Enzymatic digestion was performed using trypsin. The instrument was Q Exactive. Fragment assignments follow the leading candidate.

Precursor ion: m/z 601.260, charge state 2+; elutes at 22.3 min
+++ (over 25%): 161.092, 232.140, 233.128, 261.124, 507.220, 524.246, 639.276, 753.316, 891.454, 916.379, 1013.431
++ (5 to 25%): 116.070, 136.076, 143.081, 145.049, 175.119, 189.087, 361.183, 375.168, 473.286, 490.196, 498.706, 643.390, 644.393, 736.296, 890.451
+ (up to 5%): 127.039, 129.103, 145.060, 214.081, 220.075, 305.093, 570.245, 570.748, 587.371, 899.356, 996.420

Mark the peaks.
y1 175.119, y2 232.140, y3 361.183, y4 524.246, y5 639.276, y6 753.316, y7 916.379, y8 1013.431, y8 2+ 507.220, b2 189.087, y6-NH3 736.296, y7-NH3 899.356, y8-NH3 2+ 498.706, a2 161.092, int. PY-CO 233.128, int. PY 261.124, int. PYN 375.168, int. PYND 490.196, imm(Y) 136.076

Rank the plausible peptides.
TSPYNDYEGR
Match probability: 0.99